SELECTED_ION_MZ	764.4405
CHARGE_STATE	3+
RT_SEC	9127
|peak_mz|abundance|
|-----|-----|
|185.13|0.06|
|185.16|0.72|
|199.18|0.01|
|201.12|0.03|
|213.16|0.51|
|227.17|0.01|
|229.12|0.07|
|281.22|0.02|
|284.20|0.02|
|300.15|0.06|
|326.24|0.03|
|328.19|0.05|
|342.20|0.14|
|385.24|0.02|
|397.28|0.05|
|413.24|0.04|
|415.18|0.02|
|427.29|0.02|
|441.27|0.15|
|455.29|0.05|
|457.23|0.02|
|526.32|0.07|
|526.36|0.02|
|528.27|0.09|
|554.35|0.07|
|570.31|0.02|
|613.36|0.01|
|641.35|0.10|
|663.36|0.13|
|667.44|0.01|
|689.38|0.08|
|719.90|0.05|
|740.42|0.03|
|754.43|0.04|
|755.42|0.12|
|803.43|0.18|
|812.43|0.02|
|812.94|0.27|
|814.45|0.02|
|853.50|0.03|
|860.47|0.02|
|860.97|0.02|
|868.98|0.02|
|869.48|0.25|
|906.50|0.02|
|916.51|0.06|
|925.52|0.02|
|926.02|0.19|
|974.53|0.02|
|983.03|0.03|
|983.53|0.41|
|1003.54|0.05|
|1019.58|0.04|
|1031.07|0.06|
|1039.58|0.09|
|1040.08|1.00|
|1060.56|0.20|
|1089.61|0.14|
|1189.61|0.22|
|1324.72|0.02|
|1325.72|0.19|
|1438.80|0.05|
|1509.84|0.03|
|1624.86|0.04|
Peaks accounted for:
* 185.13 = y1
* 284.20 = y2
* 397.28 = y3
* 526.32 = y4
* 689.38 = y5
* 803.43 = y6
* 916.51 = y7
* 1003.54 = y8
* 1060.56 = y9
* 1189.61 = y10
* 1325.72 = y11
* 663.36 = y11^2
* 1438.80 = y12
* 719.90 = y12^2
* 1509.84 = y13
* 755.42 = y13^2
* 1624.86 = y14
* 812.94 = y14^2
* 869.48 = y15^2
* 926.02 = y16^2
* 983.53 = y17^2
* 1040.08 = y18^2
* 1089.61 = y19^2
* 213.16 = b2
* 326.24 = b3
* 441.27 = b4
* 554.35 = b5
* 667.44 = b6
* 853.50 = b8
* 860.47 = y15-18^2
* 860.97 = y15-17^2
* 974.53 = y17-18^2
* 1031.07 = y18-18^2
* 185.16 = a2
* 526.36 = a5
* 199.18 = internal-LI-28
* 201.12 = internal-SI
* 227.17 = internal-LI
* 229.12 = internal-ID
* 300.15 = internal-IDA
* 328.19 = internal-VID
* 342.20 = internal-IDL
* 413.24 = internal-LIDA
* 455.29 = internal-IDLI
* 457.23 = internal-DLID
Candidate: IVIDLIDAIK(+8)EGSINYELVR(+10)
Estimated confidence: high, 99%
PTMs: a heavy SILAC label on K10 and a heavy SILAC label on R20; Theoretical neutral mass: 2290.2903 Da; Bond coverage: 19 of 19; Residues whose order the peaks leave open: none

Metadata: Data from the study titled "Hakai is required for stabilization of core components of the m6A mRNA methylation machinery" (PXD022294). The biological source of the sample is Drosophila melanogaster. Proteolysis was carried out with trypsin. Instrument = Q Exactive Plus; fragmentation = HCD.